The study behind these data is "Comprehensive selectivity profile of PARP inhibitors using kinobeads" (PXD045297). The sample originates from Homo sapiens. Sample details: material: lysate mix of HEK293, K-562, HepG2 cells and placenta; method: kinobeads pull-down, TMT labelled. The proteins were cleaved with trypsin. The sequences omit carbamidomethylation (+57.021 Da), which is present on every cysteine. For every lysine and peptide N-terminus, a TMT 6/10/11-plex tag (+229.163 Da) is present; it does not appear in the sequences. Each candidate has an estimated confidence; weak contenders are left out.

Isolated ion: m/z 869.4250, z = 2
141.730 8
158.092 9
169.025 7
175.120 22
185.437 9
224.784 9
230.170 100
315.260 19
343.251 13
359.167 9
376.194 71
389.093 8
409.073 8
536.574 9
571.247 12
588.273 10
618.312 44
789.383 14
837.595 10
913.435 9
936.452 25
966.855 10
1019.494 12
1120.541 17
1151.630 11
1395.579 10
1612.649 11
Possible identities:
- ICDGNFTIPDNSR, probability 0.99
Modified residues: only the fixed ones | Formula: C70[13C]4H117N20[15N]O25S | Precursor mass error: -0.0 ppm | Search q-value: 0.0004 | Termini: one end was not made by the enzyme | Order taken from the database: C2-D3, G4-N5, T7-I8, P9-D10, N11-S12
Assignments:
158.09 y1-NH3+
175.12 y1+
230.17 intact tag
315.26 a1+
343.25 b1+
359.17 y3-NH3+
376.19 y3+
571.25 y5-NH3+
588.27 y5+
618.31 b3+
789.38 b5+
936.45 b6+
1019.49 b7-H2O+
1120.54 y10+
1395.58 y12+